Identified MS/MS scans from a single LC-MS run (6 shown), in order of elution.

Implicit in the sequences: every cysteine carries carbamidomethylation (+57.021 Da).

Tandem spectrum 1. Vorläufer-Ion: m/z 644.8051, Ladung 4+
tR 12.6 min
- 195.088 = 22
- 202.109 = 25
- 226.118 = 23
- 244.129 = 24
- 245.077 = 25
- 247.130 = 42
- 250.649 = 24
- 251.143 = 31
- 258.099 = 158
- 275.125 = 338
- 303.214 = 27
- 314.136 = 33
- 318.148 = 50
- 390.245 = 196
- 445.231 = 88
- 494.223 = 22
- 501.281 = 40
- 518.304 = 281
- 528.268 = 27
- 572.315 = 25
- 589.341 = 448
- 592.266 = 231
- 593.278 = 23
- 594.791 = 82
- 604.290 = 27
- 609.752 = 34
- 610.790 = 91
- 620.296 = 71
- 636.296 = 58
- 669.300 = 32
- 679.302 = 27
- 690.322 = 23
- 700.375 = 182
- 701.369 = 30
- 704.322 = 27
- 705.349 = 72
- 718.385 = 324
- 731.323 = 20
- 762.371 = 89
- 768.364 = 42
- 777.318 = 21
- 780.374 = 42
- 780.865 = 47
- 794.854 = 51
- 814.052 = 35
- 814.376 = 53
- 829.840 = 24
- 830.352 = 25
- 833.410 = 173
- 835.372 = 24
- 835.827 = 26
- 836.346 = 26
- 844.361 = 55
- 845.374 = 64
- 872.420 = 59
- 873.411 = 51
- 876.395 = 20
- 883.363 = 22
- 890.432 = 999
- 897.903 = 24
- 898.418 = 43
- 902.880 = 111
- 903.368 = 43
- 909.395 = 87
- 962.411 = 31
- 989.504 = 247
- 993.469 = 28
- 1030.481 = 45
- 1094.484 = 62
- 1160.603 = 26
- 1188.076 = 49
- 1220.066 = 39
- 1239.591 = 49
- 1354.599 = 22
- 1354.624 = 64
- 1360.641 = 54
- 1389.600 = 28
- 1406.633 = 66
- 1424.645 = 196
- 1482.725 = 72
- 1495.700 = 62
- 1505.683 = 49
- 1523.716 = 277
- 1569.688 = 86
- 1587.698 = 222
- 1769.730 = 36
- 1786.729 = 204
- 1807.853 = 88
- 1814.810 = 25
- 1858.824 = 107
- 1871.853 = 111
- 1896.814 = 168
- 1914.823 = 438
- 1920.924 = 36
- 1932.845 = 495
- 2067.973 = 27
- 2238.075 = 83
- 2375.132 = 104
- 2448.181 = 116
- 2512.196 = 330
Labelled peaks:
| m/z | ion |
|---|---|
| 195.09 | HG internal |
| 244.13 | KD internal |
| 245.08 | DE internal |
| 247.13 | a2 |
| 250.65 | y4-H2O++ |
| 251.14 | y4-NH3++ |
| 275.13 | b2 |
| 303.21 | y2 |
| 314.14 | b3-H2O |
| 318.15 | GIM[Oxidation] internal |
| 390.25 | y3 |
| 445.23 | b4 |
| 494.22 | KDSY internal |
| 501.28 | y4-NH3 |
| 518.30 | y4 |
| 528.27 | b5-CH4SO |
| 572.32 | y5-NH3 |
| 589.34 | y5 |
| 592.27 | b5 |
| 620.30 | y11++ |
| 669.30 | b12++ |
| 700.38 | y6-H2O |
| 705.35 | b6 |
| 718.39 | y6 |
| 762.37 | b7 |
| 833.41 | y7 |
| 835.37 | b15-NH3++ |
| 872.42 | y8-H2O |
| 873.41 | y8-NH3 |
| 890.43 | y8 |
| 989.50 | y9 |
| 1030.48 | b10-CH4SO |
| 1094.48 | b10 |
| 1188.08 | y22-CH4SO++ |
| 1220.07 | y22++ |
| 1239.59 | y11 |
| 1354.62 | y12 |
| 1360.64 | b13-CH4SO |
| 1406.63 | b13-H2O |
| 1424.65 | b13 |
| 1482.73 | y13 |
| 1569.69 | b14-H2O |
| 1587.70 | b14 |
| 1807.85 | y17-CH4SO |
| 1858.82 | b17 |
| 1871.85 | y17 |
| 2067.97 | y19-CH4SO |
| 2238.08 | y21-CH4SO |
| 2375.13 | y22-CH4SO |
Peptide matches:
1) HHGIM[Oxidation]IGM[Oxidation]GQKDSYVGDEAQSKR (very strong, 99%)
Modifications: oxidation on M5 and oxidation on M8; Elemental formula: C106H170N34O37S2; Calculated mass: 2575.1908 Da; Error: +0.2 ppm; Explained intensity: 60%; Species: Sordaria macrospora; Neutral mass: 2575.191 Da

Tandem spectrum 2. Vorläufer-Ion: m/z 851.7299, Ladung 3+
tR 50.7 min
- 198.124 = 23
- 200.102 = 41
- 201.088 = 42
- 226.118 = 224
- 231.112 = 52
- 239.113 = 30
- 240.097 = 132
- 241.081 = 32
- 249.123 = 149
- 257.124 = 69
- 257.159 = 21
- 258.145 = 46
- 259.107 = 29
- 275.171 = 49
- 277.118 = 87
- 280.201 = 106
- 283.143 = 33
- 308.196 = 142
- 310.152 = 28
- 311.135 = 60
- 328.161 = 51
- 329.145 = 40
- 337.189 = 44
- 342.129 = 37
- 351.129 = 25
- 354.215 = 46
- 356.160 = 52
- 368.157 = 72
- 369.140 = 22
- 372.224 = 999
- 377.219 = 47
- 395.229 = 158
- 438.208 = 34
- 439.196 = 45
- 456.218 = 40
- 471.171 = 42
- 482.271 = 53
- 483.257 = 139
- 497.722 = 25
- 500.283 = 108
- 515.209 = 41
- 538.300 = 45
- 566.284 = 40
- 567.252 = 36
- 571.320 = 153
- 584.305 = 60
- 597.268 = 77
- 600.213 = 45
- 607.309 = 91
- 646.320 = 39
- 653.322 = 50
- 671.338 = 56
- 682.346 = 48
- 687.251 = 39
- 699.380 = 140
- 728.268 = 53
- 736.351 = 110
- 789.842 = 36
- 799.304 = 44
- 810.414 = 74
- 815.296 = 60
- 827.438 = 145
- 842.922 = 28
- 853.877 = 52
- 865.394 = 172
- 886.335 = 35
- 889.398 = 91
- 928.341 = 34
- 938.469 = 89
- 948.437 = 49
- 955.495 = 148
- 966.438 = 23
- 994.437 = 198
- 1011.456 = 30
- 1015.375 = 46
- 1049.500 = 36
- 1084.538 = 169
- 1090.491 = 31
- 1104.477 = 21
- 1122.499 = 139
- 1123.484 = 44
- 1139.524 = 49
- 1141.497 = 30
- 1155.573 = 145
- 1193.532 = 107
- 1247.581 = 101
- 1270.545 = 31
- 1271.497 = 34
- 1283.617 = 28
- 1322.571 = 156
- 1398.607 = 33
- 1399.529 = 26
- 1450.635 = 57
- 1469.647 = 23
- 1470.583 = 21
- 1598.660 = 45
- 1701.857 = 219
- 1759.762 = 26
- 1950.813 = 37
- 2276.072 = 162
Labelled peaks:
| m/z | ion |
|---|---|
| 198.12 | QP-CO internal |
| 200.10 | QA internal |
| 201.09 | AE internal |
| 226.12 | QP internal |
| 249.12 | a2 |
| 257.12 | QQ internal |
| 257.16 | y2-H2O |
| 258.15 | y2-NH3 |
| 259.11 | b2-H2O |
| 275.17 | y2 |
| 277.12 | b2 |
| 308.20 | PPI internal |
| 311.14 | EQA-H2O internal |
| 328.16 | QQA internal |
| 329.15 | EQA internal |
| 342.13 | PDE internal |
| 354.22 | y3-H2O |
| 356.16 | b3-H2O |
| 372.22 | y3 |
| 395.23 | PPIS internal |
| 456.22 | QQQA internal |
| 471.17 | PDEE internal |
| 482.27 | y4-H2O |
| 483.26 | y4-NH3 |
| 500.28 | y4 |
| 571.32 | y5 |
| 584.31 | b5 |
| 600.21 | PDEEE internal |
| 607.31 | PPISPD internal |
| 653.32 | b6-H2O |
| 671.34 | b6 |
| 682.35 | y6-NH3 |
| 699.38 | y6 |
| 810.41 | y7-NH3 |
| 827.44 | y7 |
| 938.47 | y8-NH3 |
| 955.50 | y8 |
| 1084.54 | y9 |
| 1123.48 | b10-H2O |
| 1141.50 | b10 |
| 1155.57 | y10 |
| 1270.55 | b11 |
| 1398.61 | b12 |
| 1469.65 | b13 |
Peptide matches:
1) EFPPISPDEEEQAEQQQAQPQK (very strong, 99%)
Modifications: none; Elemental formula: C109H165N29O42; Calculated mass: 2552.1667 Da; Error: +0.5 ppm; Explained intensity: 56%; Species: Sordaria macrospora; Neutral mass: 2552.168 Da

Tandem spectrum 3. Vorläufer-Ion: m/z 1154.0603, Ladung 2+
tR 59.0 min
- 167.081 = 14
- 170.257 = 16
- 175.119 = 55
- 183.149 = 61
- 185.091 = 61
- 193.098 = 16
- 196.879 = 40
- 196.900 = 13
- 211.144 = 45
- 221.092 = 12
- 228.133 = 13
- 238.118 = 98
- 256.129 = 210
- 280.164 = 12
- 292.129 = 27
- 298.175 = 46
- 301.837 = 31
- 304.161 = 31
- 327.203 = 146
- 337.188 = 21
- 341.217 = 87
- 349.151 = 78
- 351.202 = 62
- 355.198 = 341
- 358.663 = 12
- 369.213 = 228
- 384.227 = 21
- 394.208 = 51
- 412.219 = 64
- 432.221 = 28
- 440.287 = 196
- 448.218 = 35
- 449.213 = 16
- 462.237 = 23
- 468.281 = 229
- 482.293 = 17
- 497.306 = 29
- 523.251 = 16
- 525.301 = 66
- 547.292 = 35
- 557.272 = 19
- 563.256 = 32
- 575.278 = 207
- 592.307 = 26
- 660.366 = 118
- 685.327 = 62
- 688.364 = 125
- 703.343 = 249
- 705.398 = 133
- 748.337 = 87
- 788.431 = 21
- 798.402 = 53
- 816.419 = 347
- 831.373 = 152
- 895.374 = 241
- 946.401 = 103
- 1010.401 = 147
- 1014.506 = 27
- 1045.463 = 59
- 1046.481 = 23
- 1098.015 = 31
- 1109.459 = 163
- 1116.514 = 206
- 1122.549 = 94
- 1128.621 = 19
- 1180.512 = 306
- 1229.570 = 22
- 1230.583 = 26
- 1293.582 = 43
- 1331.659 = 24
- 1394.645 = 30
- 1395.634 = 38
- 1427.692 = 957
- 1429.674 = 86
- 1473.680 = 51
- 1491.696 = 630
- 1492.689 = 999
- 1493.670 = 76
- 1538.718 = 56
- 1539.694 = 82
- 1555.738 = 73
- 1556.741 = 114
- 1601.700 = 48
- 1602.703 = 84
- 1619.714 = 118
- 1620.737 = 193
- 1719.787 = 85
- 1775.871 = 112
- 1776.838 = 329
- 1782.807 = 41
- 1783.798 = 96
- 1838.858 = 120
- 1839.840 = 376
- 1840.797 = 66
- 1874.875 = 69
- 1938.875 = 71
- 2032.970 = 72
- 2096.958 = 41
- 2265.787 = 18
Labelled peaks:
| m/z | ion |
|---|---|
| 175.12 | y1 |
| 183.15 | a2 |
| 211.14 | b2 |
| 228.13 | AVG internal |
| 238.12 | PSA-H2O internal |
| 256.13 | PSA internal |
| 280.16 | b3-H2O |
| 298.18 | b3 |
| 304.16 | y2 |
| 341.22 | a4 |
| 349.15 | GYQ internal |
| 351.20 | b4-H2O |
| 355.20 | PSAV internal |
| 369.21 | b4 |
| 412.22 | PSAVG internal |
| 432.22 | y3 |
| 440.29 | a5 |
| 448.22 | VGYQ internal |
| 468.28 | b5 |
| 482.29 | PTLAV internal |
| 497.31 | a6 |
| 525.30 | b6 |
| 563.26 | y4 |
| 575.28 | PSAVGY internal |
| 660.37 | a7 |
| 688.36 | b7 |
| 748.34 | y6 |
| 788.43 | a8 |
| 798.40 | b8-H2O |
| 816.42 | b8 |
| 831.37 | y7-CH4SO |
| 895.37 | y7 |
| 946.40 | y8-CH4SO |
| 1010.40 | y8 |
| 1014.51 | b10 |
| 1045.46 | y9-CH4SO |
| 1109.46 | y9 |
| 1116.51 | y10-CH4SO |
| 1180.51 | y10 |
| 1293.58 | y11 |
| 1394.65 | y12 |
| 1427.69 | y13-CH4SO |
| 1473.68 | y13-H2O |
| 1491.70 | y13 |
| 1492.69 | y13 iso1 |
| 1555.74 | y14-CH4SO |
| 1556.74 | y14-CH4SO iso1 |
| 1602.70 | y14-NH3 |
| 1782.81 | y15 |
| 1839.84 | y16 |
| 1938.88 | y17 |
| 2032.97 | y19-CH4SO |
| 2096.96 | y19 |
Peptide matches:
1) IPSAVGYQPTLAVDM[Oxidation]GQMQER (very strong, 99%)
Modifications: oxidation on M15; Elemental formula: C98H159N27O33S2; Calculated mass: 2306.1035 Da; Error: +1.1 ppm; Explained intensity: 73%; Species: Sordaria macrospora; Neutral mass: 2306.106 Da

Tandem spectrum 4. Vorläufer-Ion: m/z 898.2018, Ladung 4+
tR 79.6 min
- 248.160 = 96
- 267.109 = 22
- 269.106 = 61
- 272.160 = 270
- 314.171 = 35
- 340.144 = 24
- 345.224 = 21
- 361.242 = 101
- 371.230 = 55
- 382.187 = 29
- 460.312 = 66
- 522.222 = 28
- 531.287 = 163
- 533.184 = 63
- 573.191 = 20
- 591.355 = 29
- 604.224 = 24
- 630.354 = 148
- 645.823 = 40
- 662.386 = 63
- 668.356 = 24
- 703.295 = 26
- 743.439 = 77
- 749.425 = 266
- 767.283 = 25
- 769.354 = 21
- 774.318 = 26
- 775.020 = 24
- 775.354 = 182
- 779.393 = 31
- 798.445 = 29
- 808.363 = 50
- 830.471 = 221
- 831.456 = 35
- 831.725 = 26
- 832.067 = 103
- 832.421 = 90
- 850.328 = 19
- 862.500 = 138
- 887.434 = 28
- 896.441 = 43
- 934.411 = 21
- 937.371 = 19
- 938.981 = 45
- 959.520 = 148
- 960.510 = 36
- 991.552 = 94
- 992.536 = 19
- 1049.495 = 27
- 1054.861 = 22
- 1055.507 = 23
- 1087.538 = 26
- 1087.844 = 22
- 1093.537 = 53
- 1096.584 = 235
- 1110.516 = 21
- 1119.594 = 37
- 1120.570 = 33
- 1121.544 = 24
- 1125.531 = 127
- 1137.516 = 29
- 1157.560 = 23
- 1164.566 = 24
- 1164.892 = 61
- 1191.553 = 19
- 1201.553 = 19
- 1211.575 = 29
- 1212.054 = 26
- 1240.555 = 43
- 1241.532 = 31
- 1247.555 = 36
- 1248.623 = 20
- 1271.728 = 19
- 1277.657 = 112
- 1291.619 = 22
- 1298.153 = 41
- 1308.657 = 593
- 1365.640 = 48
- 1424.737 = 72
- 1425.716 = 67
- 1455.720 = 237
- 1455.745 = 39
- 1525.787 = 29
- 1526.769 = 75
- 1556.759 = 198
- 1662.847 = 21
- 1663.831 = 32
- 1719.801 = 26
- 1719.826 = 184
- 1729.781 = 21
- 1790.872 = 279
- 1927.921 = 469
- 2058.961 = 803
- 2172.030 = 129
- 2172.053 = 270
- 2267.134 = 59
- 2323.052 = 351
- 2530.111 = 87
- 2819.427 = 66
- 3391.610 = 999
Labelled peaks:
| m/z | ion |
|---|---|
| 248.16 | y2 |
| 272.16 | ISA internal |
| 314.17 | b3 |
| 361.24 | y3 |
| 460.31 | y4 |
| 591.36 | y5 |
| 662.39 | y6 |
| 668.36 | PKVEVD internal |
| 749.43 | y7 |
| 832.42 | y23+++ |
| 862.50 | y8 |
| 991.55 | y9 |
| 1119.59 | y10 |
| 1191.55 | b23-H2O++ |
| 1277.66 | y12 |
| 1291.62 | b25-NH3++ |
| 1424.74 | y13 |
| 1455.72 | b28-H2O++ |
| 1525.79 | y14 |
| 1556.76 | b30-H2O++ |
| 1662.85 | y15 |
| 1927.92 | b19 |
| 2267.13 | y21 |
| 2819.43 | y26 |
| 3391.61 | y32 |
Peptide matches:
1) VVDDGNGNPKVEVDYLGGVHTFSAQEISAMVLTK (very strong, 99%)
Modifications: none; Elemental formula: C157H249N41O53S; Calculated mass: 3588.7770 Da; Error: +0.3 ppm; Explained intensity: 38%; Species: Sordaria macrospora; Neutral mass: 3588.778 Da

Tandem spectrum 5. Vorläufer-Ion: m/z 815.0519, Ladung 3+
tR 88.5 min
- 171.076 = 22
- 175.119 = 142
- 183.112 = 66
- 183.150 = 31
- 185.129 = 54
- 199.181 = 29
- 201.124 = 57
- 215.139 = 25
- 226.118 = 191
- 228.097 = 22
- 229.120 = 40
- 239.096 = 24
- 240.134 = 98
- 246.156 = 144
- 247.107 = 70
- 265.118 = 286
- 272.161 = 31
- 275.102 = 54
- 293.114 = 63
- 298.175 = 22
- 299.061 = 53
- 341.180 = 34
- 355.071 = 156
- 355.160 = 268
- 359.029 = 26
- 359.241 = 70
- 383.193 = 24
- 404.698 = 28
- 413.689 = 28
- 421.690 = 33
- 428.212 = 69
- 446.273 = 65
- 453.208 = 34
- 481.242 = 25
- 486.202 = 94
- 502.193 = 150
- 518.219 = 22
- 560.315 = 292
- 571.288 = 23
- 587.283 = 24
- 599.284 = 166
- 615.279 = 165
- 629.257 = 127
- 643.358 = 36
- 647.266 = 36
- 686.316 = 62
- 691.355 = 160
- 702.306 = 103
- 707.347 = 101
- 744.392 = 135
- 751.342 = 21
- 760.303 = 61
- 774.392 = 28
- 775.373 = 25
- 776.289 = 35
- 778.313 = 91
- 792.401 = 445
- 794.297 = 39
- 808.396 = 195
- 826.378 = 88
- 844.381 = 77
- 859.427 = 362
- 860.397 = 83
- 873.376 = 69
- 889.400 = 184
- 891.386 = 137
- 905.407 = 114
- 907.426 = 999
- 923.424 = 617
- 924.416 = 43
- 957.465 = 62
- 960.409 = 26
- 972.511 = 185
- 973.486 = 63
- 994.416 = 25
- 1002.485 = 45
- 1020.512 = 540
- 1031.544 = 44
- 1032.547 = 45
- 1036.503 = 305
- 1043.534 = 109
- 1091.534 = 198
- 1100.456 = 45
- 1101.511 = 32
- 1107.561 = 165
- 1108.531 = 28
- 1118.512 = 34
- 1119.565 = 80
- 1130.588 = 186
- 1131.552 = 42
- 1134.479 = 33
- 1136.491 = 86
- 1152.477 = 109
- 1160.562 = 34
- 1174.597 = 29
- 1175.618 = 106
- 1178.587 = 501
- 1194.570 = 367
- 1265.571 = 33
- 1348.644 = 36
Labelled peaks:
| m/z | ion |
|---|---|
| 175.12 | y1 |
| 246.16 | y2 |
| 265.12 | a2 |
| 272.16 | TGI internal |
| 275.10 | b2-H2O |
| 293.11 | b2 |
| 355.16 | PQE internal |
| 359.24 | y3 |
| 446.27 | y4 |
| 502.19 | PQEM[Oxidation] internal |
| 518.22 | b4 |
| 560.32 | y5 |
| 615.28 | PQEM[Oxidation]I internal |
| 629.26 | b5-H2O |
| 647.27 | b5 |
| 691.36 | y6 |
| 774.39 | y7-H2O |
| 775.37 | y7-NH3 |
| 776.29 | b6-H2O |
| 792.40 | y7 |
| 794.30 | b6 |
| 907.43 | y8 |
| 994.42 | b8 |
| 1020.51 | y9 |
| 1091.53 | y10 |
| 1134.48 | b10-H2O |
| 1152.48 | b10 |
| 1160.56 | y11-H2O |
| 1178.59 | y11 |
| 1265.57 | b11 |
Peptide matches:
1) EYPQEM[Oxidation]ISTGISAIDTMNSIAR (strong, 95%)
Modifications: oxidation on M6; Elemental formula: C102H167N27O38S2; Calculated mass: 2442.1407 Da; Error: -2.8 ppm; Explained intensity: 45%; Species: Sordaria macrospora; Neutral mass: 2442.134 Da

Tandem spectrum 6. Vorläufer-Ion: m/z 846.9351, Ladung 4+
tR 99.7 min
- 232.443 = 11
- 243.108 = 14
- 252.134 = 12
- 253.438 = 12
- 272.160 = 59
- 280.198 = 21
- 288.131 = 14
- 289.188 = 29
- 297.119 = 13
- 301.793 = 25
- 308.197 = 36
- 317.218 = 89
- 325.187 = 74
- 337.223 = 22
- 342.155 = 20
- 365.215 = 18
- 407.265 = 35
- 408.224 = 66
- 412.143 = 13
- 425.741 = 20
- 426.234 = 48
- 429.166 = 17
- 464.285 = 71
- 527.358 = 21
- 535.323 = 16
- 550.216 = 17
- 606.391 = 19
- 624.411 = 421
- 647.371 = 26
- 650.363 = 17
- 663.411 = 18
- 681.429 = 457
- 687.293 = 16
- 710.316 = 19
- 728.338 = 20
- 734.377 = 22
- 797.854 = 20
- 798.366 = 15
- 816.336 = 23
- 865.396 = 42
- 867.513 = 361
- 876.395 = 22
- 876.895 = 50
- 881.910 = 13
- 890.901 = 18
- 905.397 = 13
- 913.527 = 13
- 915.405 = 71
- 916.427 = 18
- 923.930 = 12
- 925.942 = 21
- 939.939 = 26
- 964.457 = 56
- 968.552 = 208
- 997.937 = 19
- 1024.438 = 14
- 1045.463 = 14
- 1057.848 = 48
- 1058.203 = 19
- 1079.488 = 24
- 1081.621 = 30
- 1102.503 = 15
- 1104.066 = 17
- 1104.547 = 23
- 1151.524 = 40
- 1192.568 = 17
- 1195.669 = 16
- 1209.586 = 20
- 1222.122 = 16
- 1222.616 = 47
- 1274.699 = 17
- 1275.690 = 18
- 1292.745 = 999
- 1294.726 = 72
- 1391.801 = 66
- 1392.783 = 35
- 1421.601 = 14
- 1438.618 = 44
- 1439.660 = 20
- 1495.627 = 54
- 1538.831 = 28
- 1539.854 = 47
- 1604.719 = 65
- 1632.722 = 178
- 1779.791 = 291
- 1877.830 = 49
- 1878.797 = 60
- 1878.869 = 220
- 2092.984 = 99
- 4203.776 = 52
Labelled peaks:
| m/z | ion |
|---|---|
| 243.11 | GQG internal |
| 252.13 | GPP internal |
| 272.16 | b3 |
| 308.20 | PPI internal |
| 317.22 | y3 |
| 325.19 | PNL internal |
| 342.16 | GHF internal |
| 407.27 | PPIV internal |
| 425.74 | y8-NH3++ |
| 426.23 | PNLT internal |
| 527.36 | y5 |
| 624.41 | y6 |
| 681.43 | y7 |
| 867.51 | y8 |
| 915.41 | b17-NH3++ |
| 923.93 | b17++ |
| 968.55 | y9 |
| 1081.62 | y10 |
| 1104.07 | y20++ |
| 1195.67 | y11 |
| 1222.12 | y22++ |
| 1275.69 | y12-NH3 |
| 1292.75 | y12 |
| 1391.80 | y13 |
| 2092.98 | b19 |
Peptide matches:
1) TIGQGADWLHVDIMDGHFVPNLTWGPPIVAK (strong, 90%)
Modifications: none; Elemental formula: C157H234N40O42S; Calculated mass: 3383.7125 Da; Error: -0.4 ppm; Explained intensity: 57%; Species: Sordaria macrospora; Neutral mass: 3383.711 Da

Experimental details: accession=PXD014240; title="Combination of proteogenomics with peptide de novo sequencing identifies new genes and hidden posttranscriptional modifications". The biological source of the sample is Sordaria macrospora. Sample conditions: strain: R19027 (wild type); genotype: wild type; genome: PRJNA391581; material: mycelium; time: 7 days; medium: BMM liquid medium; method: trypsin digestion, pH 8. enzyme=trypsin.